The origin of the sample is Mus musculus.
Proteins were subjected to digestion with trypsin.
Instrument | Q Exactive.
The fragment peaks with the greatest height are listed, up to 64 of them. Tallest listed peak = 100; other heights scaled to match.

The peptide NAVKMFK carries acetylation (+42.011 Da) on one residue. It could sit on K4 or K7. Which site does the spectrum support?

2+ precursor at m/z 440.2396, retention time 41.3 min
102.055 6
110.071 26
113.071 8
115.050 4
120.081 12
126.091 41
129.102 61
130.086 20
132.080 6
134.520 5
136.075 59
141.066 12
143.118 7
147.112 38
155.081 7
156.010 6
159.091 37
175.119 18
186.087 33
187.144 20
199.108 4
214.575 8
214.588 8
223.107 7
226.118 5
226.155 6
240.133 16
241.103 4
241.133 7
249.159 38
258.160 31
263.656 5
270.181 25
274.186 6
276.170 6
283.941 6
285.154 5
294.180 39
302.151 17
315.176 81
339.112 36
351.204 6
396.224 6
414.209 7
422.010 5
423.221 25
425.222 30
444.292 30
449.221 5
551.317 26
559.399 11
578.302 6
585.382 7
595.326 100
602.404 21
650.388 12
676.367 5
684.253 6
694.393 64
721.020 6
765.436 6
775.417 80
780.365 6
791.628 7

Answer: K4 (NAVK[Acetyl]MFK). y1 at 147.112, y2 at 294.180 and y3 at 425.222 will fit K4 but will not fit K7.

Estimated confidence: very high, 99%
What each peak is: imm(F) = 120.081; imm(K(ac)-NH3) = 126.091; y1-H2O = 129.102; y1-NH3 = 130.086; imm(K(ac)) = 143.118; y1 = 147.112; b2 = 186.087; y2-H2O = 276.170; b3 = 285.154; y2 = 294.180; y3 = 425.222; int. K[Acetyl]MF = 449.221; y4-NH3 = 578.302; y4 = 595.326; y5 = 694.393; y6 = 765.436